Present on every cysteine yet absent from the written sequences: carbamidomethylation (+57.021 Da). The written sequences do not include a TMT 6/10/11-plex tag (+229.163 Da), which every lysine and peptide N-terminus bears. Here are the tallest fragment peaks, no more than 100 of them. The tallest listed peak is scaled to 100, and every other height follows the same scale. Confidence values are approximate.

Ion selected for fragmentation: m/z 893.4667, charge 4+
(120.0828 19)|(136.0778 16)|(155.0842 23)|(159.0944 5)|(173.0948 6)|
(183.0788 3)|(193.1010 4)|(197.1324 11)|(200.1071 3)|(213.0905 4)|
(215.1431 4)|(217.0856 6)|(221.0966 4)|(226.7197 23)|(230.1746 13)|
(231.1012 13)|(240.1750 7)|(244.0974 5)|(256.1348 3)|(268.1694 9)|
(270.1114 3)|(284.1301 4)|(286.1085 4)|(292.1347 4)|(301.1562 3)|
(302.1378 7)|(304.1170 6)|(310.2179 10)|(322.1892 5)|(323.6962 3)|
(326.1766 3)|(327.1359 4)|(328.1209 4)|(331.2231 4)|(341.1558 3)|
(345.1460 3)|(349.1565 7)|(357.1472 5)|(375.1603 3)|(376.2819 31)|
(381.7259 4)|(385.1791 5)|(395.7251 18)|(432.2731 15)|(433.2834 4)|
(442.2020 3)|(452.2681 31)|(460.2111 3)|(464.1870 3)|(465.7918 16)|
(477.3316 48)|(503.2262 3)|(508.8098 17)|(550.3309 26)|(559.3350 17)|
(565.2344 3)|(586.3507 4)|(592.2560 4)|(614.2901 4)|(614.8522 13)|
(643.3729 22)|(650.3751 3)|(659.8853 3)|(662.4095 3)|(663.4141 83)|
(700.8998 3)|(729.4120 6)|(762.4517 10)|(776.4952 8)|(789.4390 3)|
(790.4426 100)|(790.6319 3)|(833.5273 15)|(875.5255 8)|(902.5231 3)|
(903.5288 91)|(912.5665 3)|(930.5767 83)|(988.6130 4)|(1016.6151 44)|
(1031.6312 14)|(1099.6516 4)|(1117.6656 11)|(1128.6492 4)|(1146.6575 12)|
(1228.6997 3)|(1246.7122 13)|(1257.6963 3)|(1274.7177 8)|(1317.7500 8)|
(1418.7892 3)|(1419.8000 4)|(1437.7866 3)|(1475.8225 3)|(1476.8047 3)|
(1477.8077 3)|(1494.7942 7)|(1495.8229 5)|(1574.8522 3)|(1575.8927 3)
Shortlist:
* TTPGGFLITEATGVSDTAQGYQDTPGIWTK | strong
Elemental formula: C154[13C]8H250N36[15N]2O52; Monoisotopic mass: 3569.8295 Da; Mass error: +2.3 ppm; Matched intensity: 78%; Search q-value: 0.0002; Species: Arabidopsis thaliana; Order not shown by the fragments: P3-G4, V14-Q19
Annotation: 120.08 -> Imm-F | 136.08 -> Imm-Y | 155.08 -> int. PG | 159.09 -> Imm-W | 173.09 -> int. AT | 193.10 -> int. GY-CO | 197.13 -> int. IT-H2O | 200.11 -> int. AQ | 213.09 -> int. TE-H2O | 215.14 -> int. IT | 217.09 -> int. DT | 221.10 -> int. GY | 230.17 -> whole tag | 231.10 -> int. TE | 244.10 -> int. QD | 256.13 -> int. TPG | 268.17 -> int. PGI | 284.13 -> int. TEA-H2O | 286.11 -> int. SDT-H2O | 292.13 -> int. YQ | 301.16 -> int. TAQ | 302.14 -> int. TEA | 304.12 -> int. SDT | 323.70 -> y3-NH3++ | 327.14 -> int. QDT-H2O | 331.22 -> b1 | 345.15 -> int. QDT | 349.16 -> int. QGY | 375.16 -> int. SDTA | 376.28 -> y1 | 432.27 -> b2 | 433.28 -> b2 13C | 442.20 -> int. QDTP | 464.19 -> int. GYQD | 465.79 -> y6++ | 477.33 -> y2 | 586.35 -> b4 | 643.37 -> b5 | 663.41 -> y3 | 762.45 -> a6 | 776.50 -> y4 | 790.44 -> b6 | 833.53 -> y5 | 875.53 -> a7 | 903.53 -> b7 | 912.57 -> y6-H2O | 930.58 -> y6 | 988.61 -> a8 | 1016.62 -> b8 | 1031.63 -> y7 | 1099.65 -> b9-H2O | 1117.67 -> b9 | 1128.65 -> y8-H2O | 1146.66 -> y8 | 1228.70 -> b10-H2O | 1246.71 -> b10 | 1257.70 -> y9-NH3 | 1274.72 -> y9 | 1317.75 -> b11 | 1418.79 -> b12 | 1419.80 -> b12 13C | 1437.79 -> y10 | 1475.82 -> b13 | 1476.80 -> y11-H2O | 1477.81 -> y11-H2O 13C | 1494.79 -> y11

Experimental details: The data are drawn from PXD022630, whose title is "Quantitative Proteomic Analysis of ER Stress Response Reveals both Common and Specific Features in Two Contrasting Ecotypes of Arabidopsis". Sample: Arabidopsis thaliana. Experimental condition: material: whole seedlings. Digestion enzyme: trypsin. Instrument and fragmentation method: Q Exactive, HCD.